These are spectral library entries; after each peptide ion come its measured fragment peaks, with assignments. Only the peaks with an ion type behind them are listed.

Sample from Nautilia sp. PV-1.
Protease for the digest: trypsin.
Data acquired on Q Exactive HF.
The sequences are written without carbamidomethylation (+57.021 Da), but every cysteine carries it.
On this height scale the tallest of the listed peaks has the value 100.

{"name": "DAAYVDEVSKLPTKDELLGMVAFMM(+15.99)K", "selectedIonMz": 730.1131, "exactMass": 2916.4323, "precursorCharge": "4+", "peaks": [[104.053, 10, "imm(M)"], [120.081, 21, "imm(F)"], [129.102, 33, "y(1)-H2O"], [136.076, 51, "imm(Y)"], [147.113, 19, "y(1)"], [159.076, 78, "a(2)"], [187.071, 100, "b(2)"], [207.113, 20, "int. AY-CO"], [216.134, 7, "int. SK"], [230.150, 9, "y(2)-CH4SO"], [235.107, 11, "int. AY"], [235.143, 11, "int. YV-CO"], [245.077, 10, "int. DE"], [258.108, 66, "b(3)"], [263.139, 7, "int. YV"], [294.148, 37, "y(2)"], [344.145, 20, "int. VDE"], [421.171, 24, "b(4)"], [425.189, 21, "y(3)"], [508.259, 19, "y(4)-CH4SO"], [520.239, 9, "b(5)"], [572.257, 36, "y(4)"], [579.294, 39, "y(5)-CH4SO"], [643.294, 58, "y(5)"], [678.360, 9, "y(6)-CH4SO"], [684.354, 18, "int. PTKDEL"], [742.360, 29, "y(6)"], [866.428, 26, "y(8)-CH4SO"], [930.415, 43, "y(8)"], [1043.504, 18, "y(9)"], [1191.590, 10, "b(11)"]]}
ID confidence: probable, 90%
Alternative assignments: DAAYVDEVSKLPTKDELLGMVAFM(+15.99)MK (unlikely, 10%)

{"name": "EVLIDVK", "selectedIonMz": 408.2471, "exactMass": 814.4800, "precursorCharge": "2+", "peaks": [[102.055, 3, "a(1)"], [129.103, 25, "y(1)-H2O"], [130.087, 17, "y(1)-NH3"], [147.113, 49, "y(1)"], [185.165, 5, "int. VL-CO"], [187.108, 12, "int. DV-CO"], [199.181, 27, "int. LI-CO"], [201.124, 69, "a(2)"], [211.108, 11, "b(2)-H2O"], [213.160, 3, "int. VL"], [215.103, 2, "int. DV"], [227.176, 12, "int. LI"], [228.171, 9, "y(2)-H2O"], [229.119, 19, "b(2)"], [229.155, 2, "y(2)-NH3"], [246.182, 100, "y(2)"], [294.192, 8, "y(5)^2"], [324.192, 9, "b(3)-H2O"], [328.187, 3, "int. IDV"], [342.203, 40, "b(3)"], [344.182, 6, "y(3)-NH3"], [361.208, 75, "y(3)"], [441.270, 6, "int. VLID"], [474.292, 64, "y(4)"], [587.376, 66, "y(5)"], [686.447, 2, "y(6)"]]}
ID confidence: confident, 99%